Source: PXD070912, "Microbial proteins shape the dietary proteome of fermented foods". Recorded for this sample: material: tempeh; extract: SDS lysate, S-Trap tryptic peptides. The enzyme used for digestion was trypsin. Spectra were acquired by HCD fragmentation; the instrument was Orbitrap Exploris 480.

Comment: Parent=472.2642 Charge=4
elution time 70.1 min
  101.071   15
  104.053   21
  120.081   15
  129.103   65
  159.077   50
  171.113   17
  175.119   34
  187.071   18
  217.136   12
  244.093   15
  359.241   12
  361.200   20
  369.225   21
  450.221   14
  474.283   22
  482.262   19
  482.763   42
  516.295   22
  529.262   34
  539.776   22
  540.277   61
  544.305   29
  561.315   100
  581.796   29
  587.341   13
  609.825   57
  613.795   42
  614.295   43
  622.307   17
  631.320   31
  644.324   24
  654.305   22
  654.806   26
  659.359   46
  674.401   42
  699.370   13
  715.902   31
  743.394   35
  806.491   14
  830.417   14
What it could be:
1. LGADVLVMGSHGYGLIKR [90%]
Mods: none
Formula: C84H140N24O23S
Error: +1.8 ppm
Matched intensity: 22%
Precursor neutral mass: 1885.028 Da
Ions assigned:
  101.071   15 (unassigned)
  104.053   21 (Imm-M)
  120.081   15 (unassigned)
  129.103   65 (unassigned)
  159.077   50 (unassigned)
  171.113   17 (b2)
  175.119   34 (y1)
  187.071   18 (unassigned)
  217.136   12 (unassigned)
  244.093   15 (internal-GAD)
  359.241   12 (unassigned)
  361.200   20 (unassigned)
  369.225   21 (unassigned)
  450.221   14 (unassigned)
  474.283   22 (unassigned)
  482.262   19 (unassigned)
  482.763   42 (unassigned)
  516.295   22 (unassigned)
  529.262   34 (unassigned)
  539.776   22 (unassigned)
  540.277   61 (unassigned)
  544.305   29 (y10 2+)
  561.315   100 (unassigned)
  581.796   29 (unassigned)
  587.341   13 (unassigned)
  609.825   57 (y11 2+)
  613.795   42 (unassigned)
  614.295   43 (unassigned)
  622.307   17 (unassigned)
  631.320   31 (unassigned)
  644.324   24 (unassigned)
  654.305   22 (unassigned)
  654.806   26 (unassigned)
  659.359   46 (y12 2+)
  674.401   42 (unassigned)
  699.370   13 (unassigned)
  715.902   31 (y13 2+)
  743.394   35 (unassigned)
  806.491   14 (y7)
  830.417   14 (unassigned)